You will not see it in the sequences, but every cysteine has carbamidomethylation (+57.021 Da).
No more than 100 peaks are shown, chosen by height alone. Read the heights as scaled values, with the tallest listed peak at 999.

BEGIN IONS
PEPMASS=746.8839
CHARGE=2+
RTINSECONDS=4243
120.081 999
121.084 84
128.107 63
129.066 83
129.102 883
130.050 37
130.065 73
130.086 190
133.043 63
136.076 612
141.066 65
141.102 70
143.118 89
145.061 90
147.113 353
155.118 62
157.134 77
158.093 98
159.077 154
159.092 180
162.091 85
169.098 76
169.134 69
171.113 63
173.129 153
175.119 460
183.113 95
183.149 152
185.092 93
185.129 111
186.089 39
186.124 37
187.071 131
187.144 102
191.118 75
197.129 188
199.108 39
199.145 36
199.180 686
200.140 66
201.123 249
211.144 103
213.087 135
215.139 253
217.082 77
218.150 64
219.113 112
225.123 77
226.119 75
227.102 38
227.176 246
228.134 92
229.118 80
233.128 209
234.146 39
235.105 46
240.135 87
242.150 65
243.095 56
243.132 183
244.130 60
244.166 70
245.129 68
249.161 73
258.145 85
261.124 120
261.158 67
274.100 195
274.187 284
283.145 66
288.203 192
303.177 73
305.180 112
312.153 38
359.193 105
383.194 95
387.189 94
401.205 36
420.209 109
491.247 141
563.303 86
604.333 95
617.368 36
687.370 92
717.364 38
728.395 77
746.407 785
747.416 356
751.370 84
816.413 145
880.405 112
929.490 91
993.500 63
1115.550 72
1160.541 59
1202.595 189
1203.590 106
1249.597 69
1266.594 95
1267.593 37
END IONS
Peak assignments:
- 129.102: y1-H2O
- 130.086: y1-NH3
- 147.113: y1
- 199.180: a2
- 200.140: y2-H2O
- 201.123: y2-NH3
- 218.150: y2
- 227.176: b2
- 240.135: internal LSG-H2O
- 258.145: internal LSG
- 305.180: y3
- 387.189: internal LSGE
- 420.209: y4
- 491.247: y5
- 604.333: y6
- 687.370: y7-CH4SO
- 751.370: y7
- 816.413: y8-CH4SO
- 880.405: y8
- 929.490: y9-CH4SO
- 993.500: y9
- 1202.595: y12-CH4SO
- 1203.590: y12-CH4SO+i
- 1266.594: y12
- 1267.593: y12+i
Top candidate: ILSGEIEM(+15.99)LADSAK
Confidence in the match: secure
Alternative assignments: none found
Elemental formula: C63H109N15O24S
Monoisotopic mass: 1491.7491 Da
Intensity explained: 32%
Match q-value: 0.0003
Stretches of unproven order: S3-E5

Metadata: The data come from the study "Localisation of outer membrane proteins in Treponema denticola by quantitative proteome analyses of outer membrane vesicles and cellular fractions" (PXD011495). Biological source: Treponema denticola ATCC 35405. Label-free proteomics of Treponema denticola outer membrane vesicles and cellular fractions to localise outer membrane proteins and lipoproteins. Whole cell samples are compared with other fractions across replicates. Recorded for this sample: strain: ATCC 35405. The digestion used trypsin. Data acquired on Q Exactive.